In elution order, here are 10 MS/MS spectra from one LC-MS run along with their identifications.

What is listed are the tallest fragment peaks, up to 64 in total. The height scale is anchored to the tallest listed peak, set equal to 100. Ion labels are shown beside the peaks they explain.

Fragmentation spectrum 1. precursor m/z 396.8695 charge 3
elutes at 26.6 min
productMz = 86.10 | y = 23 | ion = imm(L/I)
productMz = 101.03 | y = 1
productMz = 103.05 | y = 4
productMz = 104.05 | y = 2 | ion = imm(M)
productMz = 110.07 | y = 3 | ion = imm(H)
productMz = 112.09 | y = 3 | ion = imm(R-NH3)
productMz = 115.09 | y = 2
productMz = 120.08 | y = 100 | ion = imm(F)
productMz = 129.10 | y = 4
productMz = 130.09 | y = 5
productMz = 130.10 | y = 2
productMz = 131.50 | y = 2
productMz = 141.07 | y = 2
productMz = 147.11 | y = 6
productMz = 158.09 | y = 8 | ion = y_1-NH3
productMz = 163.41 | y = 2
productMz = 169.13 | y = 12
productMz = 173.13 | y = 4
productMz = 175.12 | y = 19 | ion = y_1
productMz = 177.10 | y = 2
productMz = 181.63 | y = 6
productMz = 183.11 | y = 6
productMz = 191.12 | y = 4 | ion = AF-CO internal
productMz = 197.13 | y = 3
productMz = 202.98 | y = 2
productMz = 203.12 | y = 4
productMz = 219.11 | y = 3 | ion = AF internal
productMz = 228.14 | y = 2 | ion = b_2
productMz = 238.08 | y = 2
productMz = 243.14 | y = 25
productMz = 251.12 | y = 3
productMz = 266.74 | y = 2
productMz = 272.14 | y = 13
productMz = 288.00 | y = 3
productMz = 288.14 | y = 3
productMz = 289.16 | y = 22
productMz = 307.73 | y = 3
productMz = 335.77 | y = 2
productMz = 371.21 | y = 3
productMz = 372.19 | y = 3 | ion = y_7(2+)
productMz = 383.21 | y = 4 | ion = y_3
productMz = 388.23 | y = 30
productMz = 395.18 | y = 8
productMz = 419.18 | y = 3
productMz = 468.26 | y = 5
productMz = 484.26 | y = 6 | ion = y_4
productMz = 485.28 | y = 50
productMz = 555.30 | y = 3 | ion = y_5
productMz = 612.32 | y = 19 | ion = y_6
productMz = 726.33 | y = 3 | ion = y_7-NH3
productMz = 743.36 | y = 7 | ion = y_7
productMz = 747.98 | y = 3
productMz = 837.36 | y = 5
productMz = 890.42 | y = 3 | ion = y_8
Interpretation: LNAFMGATHAR, almost certain
Intensity explained: 46%
Measured neutral mass: 1187.587 Da

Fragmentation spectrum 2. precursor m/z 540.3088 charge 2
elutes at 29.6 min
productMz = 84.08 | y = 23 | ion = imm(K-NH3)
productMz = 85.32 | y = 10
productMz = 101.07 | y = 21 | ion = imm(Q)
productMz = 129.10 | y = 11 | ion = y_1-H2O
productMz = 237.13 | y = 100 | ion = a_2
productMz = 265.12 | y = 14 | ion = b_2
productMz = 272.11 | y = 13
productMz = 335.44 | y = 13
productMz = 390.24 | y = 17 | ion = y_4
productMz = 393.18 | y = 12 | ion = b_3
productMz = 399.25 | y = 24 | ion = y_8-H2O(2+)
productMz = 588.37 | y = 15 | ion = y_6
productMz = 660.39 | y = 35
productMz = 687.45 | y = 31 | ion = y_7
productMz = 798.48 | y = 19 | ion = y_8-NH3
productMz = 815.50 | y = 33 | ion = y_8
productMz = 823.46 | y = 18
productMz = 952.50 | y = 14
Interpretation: TYQVVVAATK, highly likely
Intensity explained: 76%
Measured neutral mass: 1078.603 Da

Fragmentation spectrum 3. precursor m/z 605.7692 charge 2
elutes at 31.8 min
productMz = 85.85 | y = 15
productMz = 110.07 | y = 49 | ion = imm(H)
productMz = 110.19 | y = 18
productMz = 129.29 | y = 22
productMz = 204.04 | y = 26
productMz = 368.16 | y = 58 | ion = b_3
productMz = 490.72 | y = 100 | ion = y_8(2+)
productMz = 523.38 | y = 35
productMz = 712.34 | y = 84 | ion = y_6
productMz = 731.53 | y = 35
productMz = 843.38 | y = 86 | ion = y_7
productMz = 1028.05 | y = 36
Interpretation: TEHMFFGADR, highly likely
Intensity explained: 67%
Measured neutral mass: 1209.524 Da

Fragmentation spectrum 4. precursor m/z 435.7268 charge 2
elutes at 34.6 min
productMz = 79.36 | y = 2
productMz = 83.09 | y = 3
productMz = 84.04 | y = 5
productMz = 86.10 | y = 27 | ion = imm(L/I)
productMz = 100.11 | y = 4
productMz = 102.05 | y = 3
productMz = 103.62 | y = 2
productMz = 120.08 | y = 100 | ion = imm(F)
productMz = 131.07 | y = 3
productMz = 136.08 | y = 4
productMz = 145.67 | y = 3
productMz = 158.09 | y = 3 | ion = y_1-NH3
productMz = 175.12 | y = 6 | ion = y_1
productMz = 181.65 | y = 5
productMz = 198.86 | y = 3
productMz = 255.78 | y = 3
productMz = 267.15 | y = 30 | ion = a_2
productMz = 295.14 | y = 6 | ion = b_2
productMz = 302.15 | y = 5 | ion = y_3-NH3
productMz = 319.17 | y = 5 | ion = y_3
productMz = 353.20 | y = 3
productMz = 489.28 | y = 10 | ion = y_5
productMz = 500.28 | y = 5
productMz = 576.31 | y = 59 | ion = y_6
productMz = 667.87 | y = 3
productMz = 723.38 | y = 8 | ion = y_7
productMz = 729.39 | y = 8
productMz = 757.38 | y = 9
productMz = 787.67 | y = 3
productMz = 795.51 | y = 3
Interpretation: FFSGIGSR, highly likely
Intensity explained: 78%
Measured neutral mass: 869.439 Da

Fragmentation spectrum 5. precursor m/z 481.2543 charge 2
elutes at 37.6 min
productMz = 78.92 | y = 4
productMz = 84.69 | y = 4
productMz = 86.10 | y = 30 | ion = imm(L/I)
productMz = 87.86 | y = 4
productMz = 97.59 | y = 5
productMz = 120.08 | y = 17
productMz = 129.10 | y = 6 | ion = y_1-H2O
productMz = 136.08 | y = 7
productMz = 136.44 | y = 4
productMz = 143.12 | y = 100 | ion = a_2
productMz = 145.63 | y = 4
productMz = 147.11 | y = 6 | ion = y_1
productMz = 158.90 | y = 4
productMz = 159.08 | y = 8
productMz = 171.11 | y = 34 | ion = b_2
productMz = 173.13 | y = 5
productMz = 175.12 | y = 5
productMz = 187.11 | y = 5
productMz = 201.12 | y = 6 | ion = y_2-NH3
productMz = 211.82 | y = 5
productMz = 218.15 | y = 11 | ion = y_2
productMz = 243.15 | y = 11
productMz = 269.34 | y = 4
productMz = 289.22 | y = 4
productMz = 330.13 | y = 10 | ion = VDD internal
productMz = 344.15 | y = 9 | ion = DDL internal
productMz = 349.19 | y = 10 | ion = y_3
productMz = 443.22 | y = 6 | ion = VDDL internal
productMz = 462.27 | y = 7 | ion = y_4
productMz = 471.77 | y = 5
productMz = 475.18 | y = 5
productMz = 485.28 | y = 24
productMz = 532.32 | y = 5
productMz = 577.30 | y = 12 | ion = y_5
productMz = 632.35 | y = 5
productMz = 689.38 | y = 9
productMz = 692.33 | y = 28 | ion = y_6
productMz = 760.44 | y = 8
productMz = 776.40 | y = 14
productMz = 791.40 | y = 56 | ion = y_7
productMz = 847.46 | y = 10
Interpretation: AVVDDLMAK, almost certain
Intensity explained: 64%
Measured neutral mass: 960.494 Da

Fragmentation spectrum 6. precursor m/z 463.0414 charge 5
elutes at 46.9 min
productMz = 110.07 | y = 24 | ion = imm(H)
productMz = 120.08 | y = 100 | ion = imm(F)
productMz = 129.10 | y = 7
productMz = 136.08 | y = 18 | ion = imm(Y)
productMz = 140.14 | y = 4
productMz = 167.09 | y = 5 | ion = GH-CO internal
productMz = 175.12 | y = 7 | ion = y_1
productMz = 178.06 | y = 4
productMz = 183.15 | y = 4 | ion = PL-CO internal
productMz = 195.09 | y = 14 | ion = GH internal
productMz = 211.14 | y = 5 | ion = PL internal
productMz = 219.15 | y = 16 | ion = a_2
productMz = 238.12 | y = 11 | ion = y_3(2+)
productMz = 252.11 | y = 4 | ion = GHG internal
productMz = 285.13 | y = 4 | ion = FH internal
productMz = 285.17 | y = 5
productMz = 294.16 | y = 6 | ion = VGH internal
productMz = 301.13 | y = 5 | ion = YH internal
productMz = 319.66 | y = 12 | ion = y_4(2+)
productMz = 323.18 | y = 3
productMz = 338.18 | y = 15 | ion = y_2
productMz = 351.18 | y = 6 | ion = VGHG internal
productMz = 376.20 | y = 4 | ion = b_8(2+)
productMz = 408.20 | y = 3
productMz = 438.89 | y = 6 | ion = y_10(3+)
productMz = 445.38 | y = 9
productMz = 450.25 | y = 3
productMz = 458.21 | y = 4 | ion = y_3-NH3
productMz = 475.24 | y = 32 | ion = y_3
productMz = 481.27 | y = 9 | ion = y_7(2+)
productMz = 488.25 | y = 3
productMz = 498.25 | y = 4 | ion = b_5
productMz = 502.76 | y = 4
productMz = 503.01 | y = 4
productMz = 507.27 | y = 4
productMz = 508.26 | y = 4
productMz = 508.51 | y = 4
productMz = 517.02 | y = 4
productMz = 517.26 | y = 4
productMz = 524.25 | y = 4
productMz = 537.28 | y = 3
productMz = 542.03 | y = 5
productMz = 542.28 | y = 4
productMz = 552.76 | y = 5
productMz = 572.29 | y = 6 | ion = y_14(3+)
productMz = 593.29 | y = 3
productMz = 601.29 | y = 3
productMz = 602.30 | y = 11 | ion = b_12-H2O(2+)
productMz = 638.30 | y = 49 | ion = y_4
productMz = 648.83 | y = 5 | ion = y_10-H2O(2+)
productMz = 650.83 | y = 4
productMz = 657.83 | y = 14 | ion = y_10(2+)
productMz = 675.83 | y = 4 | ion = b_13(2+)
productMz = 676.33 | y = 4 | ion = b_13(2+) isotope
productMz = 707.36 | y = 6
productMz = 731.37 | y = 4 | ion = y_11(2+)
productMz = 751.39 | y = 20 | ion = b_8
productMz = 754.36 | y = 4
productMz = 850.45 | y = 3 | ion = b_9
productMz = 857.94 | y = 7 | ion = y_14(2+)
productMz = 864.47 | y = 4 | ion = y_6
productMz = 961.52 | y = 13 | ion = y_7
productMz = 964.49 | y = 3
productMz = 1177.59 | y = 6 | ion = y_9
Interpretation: FVGHGVGPVFHSEPLIYHYR, almost certain
Intensity explained: 81%
Measured neutral mass: 2310.171 Da

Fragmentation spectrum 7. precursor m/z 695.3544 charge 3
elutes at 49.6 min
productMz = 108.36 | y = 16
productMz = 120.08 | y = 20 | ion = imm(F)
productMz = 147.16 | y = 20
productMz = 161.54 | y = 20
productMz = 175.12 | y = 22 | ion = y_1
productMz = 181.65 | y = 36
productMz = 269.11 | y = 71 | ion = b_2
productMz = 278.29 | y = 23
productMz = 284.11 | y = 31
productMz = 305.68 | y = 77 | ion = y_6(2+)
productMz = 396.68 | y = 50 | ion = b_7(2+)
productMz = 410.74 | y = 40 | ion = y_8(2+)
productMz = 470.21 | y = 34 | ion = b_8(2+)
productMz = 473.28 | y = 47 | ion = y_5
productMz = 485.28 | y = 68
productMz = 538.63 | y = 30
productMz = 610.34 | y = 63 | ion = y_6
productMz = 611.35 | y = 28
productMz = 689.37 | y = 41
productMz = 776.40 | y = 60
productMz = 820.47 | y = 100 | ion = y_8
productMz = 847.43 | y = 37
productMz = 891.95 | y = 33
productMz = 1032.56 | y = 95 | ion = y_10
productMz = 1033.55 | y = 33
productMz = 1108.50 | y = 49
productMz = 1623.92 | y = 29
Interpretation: MHTLGHDFIPDPIHAGGLR, highly likely
Intensity explained: 53%
Measured neutral mass: 2083.041 Da

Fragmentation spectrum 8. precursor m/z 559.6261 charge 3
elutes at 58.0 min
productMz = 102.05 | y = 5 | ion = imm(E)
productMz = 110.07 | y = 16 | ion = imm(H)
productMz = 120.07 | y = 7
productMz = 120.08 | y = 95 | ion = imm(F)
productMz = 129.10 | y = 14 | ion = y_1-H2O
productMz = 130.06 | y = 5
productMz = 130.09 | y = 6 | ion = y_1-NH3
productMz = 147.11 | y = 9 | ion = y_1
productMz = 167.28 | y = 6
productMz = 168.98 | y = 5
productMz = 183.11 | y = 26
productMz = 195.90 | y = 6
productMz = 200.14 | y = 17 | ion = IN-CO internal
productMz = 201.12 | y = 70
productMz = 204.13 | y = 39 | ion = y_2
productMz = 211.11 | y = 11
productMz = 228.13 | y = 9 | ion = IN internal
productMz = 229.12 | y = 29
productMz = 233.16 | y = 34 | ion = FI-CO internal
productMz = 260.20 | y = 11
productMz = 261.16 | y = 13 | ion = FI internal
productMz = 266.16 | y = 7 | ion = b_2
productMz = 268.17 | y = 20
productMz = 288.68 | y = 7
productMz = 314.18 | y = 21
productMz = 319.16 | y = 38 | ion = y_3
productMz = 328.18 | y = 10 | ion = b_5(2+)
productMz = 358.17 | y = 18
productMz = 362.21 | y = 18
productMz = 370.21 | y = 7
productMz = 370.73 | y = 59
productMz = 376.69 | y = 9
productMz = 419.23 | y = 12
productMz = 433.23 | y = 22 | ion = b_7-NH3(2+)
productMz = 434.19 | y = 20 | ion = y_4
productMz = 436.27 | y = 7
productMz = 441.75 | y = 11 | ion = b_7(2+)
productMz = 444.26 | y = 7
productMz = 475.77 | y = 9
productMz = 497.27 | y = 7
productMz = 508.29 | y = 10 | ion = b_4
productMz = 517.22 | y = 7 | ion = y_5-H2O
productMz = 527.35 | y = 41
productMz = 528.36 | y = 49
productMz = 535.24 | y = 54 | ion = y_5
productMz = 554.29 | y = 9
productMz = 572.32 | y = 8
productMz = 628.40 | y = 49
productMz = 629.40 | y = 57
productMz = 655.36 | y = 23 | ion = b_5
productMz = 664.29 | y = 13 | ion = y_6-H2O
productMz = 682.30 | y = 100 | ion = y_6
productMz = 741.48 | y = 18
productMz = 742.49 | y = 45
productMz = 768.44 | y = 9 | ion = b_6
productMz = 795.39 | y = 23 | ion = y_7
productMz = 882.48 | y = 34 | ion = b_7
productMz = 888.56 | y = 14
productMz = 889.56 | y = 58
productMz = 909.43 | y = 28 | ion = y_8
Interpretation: HKLEFINIFTDDGK, almost certain
Intensity explained: 48%
Measured neutral mass: 1675.856 Da

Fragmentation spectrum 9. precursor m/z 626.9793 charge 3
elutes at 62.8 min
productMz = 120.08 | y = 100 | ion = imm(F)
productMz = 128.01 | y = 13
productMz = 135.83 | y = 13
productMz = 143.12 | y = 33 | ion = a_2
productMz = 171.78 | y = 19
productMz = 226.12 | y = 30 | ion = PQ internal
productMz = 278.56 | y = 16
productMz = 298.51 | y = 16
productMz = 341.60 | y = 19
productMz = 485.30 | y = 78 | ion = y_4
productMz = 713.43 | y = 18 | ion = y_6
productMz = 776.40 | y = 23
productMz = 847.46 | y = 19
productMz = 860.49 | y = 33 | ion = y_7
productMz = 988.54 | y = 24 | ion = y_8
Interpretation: AVGEDGNTFQFEVPQIK, highly likely
Intensity explained: 70%
Measured neutral mass: 1877.916 Da

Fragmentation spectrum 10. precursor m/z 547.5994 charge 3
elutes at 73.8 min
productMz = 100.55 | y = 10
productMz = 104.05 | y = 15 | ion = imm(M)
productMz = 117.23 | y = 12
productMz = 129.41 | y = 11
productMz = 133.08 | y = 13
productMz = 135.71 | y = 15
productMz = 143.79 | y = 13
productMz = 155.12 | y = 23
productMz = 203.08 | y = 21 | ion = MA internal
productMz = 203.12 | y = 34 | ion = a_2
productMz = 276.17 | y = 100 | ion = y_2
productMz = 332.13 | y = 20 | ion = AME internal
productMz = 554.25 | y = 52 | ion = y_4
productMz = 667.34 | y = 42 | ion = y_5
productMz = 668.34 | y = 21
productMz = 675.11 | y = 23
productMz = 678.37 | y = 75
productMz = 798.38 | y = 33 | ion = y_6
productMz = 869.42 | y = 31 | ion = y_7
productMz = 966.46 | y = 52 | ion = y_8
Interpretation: VMAMEIPAMLYDTR, highly likely
Intensity explained: 65%
Measured neutral mass: 1639.776 Da

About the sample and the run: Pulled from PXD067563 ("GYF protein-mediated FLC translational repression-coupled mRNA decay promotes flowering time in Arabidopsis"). Source organism: Arabidopsis thaliana. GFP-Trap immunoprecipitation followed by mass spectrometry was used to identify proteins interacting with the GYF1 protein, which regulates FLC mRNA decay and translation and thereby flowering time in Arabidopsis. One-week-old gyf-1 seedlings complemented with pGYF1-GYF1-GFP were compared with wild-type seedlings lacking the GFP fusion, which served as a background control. Sample conditions: material: seedlings; time: 1 week old; genotype: wild type; treatment: GFP-Trap pull-down; extract: GFP-Trap immunoprecipitate, on-bead digest. Digestion was done with trypsin. Measured on Orbitrap Eclipse (HCD).